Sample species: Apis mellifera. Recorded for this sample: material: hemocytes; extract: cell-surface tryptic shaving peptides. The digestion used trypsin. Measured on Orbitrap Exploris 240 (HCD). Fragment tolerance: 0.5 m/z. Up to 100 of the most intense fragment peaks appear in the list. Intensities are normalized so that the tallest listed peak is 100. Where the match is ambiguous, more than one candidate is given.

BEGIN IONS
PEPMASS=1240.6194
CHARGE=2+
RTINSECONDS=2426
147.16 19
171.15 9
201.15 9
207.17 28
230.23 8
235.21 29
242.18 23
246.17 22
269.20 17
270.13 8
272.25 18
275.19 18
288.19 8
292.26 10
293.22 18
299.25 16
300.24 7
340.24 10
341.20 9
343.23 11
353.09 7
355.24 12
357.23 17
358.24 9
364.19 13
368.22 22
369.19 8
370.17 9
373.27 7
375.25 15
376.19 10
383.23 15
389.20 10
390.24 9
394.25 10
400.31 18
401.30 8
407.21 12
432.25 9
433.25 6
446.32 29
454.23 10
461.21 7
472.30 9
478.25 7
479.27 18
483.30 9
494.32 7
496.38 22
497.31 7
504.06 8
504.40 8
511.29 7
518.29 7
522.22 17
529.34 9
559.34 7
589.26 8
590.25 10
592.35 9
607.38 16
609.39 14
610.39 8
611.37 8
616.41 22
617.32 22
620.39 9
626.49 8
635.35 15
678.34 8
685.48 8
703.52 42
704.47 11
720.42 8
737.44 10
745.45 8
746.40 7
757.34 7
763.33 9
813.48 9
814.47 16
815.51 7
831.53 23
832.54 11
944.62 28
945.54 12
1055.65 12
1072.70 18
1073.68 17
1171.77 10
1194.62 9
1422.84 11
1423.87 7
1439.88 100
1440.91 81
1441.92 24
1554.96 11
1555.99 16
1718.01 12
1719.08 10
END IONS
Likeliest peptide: AYETGLQYDPGNVQLQSGLAEVK, 99%
Modified residues: none | Precursor error: +0.5 ppm | Share of listed intensity explained: 50% | Bonds covered: 18 of 22 | Organism: Apis mellifera | Neutral mass: 2479.224 Da
Assignments:
y1+ 147.16
a2+ 207.17
b2+ 235.21
y2+ 246.17
b3+ 364.19
y3+ 375.25
y4+ 446.32
a5+ 494.32
b5-H2O+ 504.40
b5+ 522.22
y5+ 559.34
a6+ 607.38
y6+ 616.41
b6+ 635.35
y7-H2O+ 685.48
y7+ 703.52
y7+ 13C 704.47
y14++ 720.42
b7-H2O+ 745.45
b7+ 763.33
y8-H2O+ 813.48
y8-NH3+ 814.47
y8-NH3+ 13C 815.51
y8+ 831.53
y8+ 13C 832.54
y9+ 944.62
y9+ 13C 945.54
y10-NH3+ 1055.65
y10+ 1072.70
y11+ 1171.77
y14-NH3+ 1422.84
y14-NH3+ 13C 1423.87
y14+ 1439.88
y14+ 13C 1440.91
y15+ 1554.96
y16+ 1718.01
y16+ 13C 1719.08